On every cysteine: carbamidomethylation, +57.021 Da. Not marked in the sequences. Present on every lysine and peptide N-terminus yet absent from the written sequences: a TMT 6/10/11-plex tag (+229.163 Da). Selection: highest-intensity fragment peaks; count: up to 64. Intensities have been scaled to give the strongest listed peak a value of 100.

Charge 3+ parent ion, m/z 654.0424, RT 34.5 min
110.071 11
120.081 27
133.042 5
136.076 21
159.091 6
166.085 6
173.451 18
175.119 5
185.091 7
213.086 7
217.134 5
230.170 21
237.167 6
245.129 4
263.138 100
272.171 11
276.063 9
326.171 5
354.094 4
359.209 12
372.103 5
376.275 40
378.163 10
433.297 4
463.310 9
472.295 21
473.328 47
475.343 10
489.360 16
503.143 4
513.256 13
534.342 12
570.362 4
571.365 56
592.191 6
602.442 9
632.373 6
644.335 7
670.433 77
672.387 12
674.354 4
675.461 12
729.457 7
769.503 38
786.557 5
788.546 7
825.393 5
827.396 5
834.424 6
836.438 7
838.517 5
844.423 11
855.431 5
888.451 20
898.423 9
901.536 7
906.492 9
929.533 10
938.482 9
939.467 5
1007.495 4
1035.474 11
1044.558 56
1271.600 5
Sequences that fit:
  ESDLVDHFISLVK, probability 99%
Mods: only the fixed ones
Calculated mass: 1959.1083 Da
Share of listed intensity explained: 20%
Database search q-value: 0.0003
Observed mass: 1959.105 Da
Fragment matches: imm H (110.071), imm F (120.081), tag ion (230.170), b_1 (359.209), y_1 (376.275), y_2 (475.343), b_7(2+) (513.256), b_4 (674.354), y_4 (675.461), y_5 (788.546), b_6 (888.451), b_7-H2O (1007.495)

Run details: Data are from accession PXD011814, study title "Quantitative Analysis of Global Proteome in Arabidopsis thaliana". The sample originates from Arabidopsis thaliana. Conditions of this sample: material: seedling. For digestion, trypsin was used. Tandem mass spectra were obtained on Q Exactive by means of HCD fragmentation.